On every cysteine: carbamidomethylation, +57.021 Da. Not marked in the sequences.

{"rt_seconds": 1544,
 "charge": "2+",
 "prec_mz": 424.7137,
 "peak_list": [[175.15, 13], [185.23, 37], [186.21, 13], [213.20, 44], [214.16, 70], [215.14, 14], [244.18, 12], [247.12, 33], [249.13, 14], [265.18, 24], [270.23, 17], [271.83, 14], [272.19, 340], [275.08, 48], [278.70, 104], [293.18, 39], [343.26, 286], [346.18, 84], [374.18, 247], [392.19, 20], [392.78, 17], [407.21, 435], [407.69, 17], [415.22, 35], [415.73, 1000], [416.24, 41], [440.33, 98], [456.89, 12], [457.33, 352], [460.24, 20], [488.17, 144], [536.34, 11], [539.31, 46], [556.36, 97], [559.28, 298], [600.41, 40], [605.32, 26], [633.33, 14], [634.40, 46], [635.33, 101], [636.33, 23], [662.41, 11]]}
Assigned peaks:
p-H2O(2+) 415.73
y4 457.33
y2 272.19
b5-H2O 559.28
y3 343.26
b3-H2O 374.18
b4-H2O 488.17
y5(2+) 278.70
y4-NH3 440.33
y5 556.36
b2-H2O 275.08
y5-NH3 539.31
b2 293.18
a2 265.18
y1 175.15
Plausible peptides: {"EYVNAPR": 0.99}
Mods: none | Calculated mass: 847.4188 Da | Precursor error: -7.0 ppm | Explained intensity: 72% | Cleavages seen: 5 of 6 | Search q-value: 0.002 | Order taken from the database: E1-Y2

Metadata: The sample was taken from Prymnesium parvum. Conditions of this sample: strain: 12B1; material: lyophilized cell pellet; extract: tryptic peptides (urea/SDS lysate). Protease: trypsin. Run on Orbitrap Fusion, fragmented with CID. MS2 resolution: low (0.5 m/z tolerance).